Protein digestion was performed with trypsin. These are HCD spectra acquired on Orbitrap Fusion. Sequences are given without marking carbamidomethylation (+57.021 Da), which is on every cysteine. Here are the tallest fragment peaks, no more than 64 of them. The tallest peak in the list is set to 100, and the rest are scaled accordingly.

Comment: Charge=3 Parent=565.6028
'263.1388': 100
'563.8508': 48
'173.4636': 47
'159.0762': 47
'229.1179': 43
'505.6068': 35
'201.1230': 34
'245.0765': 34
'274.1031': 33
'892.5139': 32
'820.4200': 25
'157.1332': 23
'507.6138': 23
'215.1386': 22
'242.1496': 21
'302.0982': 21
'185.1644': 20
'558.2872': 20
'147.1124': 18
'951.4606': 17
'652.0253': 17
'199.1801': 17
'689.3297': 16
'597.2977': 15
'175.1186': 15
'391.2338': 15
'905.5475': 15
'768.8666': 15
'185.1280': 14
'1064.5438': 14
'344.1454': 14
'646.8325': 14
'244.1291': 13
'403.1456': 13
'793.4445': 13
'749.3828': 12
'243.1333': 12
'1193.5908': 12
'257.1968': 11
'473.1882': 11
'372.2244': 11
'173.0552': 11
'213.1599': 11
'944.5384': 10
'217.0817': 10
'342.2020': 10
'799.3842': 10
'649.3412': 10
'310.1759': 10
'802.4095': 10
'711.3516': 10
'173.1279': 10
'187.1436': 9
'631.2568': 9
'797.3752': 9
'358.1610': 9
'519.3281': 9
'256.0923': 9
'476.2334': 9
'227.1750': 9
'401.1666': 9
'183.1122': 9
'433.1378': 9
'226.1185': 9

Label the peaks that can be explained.
159.0762 b_2
256.0923 b_3-H2O
263.1388 y_2
274.1031 b_3
302.0982 internal-GDE
342.2020 internal-VEL
344.1454 internal-DEV
358.1610 internal-EVE
372.2244 internal-DKK
391.2338 y_3
401.1666 internal-GDEV
403.1456 b_4
433.1378 internal-MADD
473.1882 internal-DEVE
476.2334 y_8++
519.3281 y_4
597.2977 y_10++
631.2568 b_6
646.8325 y_11++
711.3516 y_12++
749.3828 y_6
768.8666 y_13++
797.3752 y_14++
802.4095 y_7-H2O
820.4200 y_7
951.4606 y_8
1064.5438 y_9
1193.5908 y_10

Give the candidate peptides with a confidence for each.
TGDEVELMADDKKPF
Match probability: 99%

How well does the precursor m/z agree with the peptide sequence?
We calculate m/z 565.6029, so the error is -0.2 ppm.